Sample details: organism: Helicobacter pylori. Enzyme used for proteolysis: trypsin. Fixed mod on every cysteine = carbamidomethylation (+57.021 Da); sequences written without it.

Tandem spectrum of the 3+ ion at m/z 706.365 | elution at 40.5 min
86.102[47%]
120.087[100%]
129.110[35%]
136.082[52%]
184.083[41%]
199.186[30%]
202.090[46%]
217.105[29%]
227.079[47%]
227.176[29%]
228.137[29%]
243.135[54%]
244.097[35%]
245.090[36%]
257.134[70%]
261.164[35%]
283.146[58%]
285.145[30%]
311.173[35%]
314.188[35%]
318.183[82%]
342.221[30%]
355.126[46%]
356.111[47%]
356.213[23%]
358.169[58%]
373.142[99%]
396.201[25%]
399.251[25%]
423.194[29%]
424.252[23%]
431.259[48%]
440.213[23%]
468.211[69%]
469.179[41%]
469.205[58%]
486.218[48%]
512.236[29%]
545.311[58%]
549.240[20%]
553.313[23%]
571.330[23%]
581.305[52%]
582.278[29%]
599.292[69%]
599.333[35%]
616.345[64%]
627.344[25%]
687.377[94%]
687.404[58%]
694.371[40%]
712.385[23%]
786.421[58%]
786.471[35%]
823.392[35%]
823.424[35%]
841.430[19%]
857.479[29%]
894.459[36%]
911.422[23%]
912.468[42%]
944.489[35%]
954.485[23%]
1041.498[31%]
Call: QDELLLEAFNSAVAANIGNK - 99%
Chemical formula: C92H149N25O32
Calculated mass: 2116.0800 Da
Backbone bonds with an ion: 16 of 19
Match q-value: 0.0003
Neutral mass: 2116.073 Da
Stretches of unproven order: Q1-D2, F9-N10, N19-K20
Assignments: b3 at 373.14, y7 at 687.38, y3 at 318.18, b4-H2O at 468.21, b5 at 599.29, y6 at 616.35, b4-NH3 at 469.21, y5 at 545.31, internal-EL at 243.14, b5-H2O at 581.31, y4 at 431.26, b4 at 486.22, b3-NH3 at 356.11, b3-H2O at 355.13, b8 at 912.47, b6-H2O at 694.37, b8-H2O at 894.46, y2 at 261.16, b2 at 244.10, y6-NH3 at 599.33, y8 at 786.47, b7-H2O at 823.42, y10 at 944.49, b9-H2O at 1041.50, internal-NI at 228.14, internal-LL at 227.18, b5-NH3 at 582.28, y9 at 857.48, b6 at 712.39, internal-ELL at 356.21, b7 at 841.43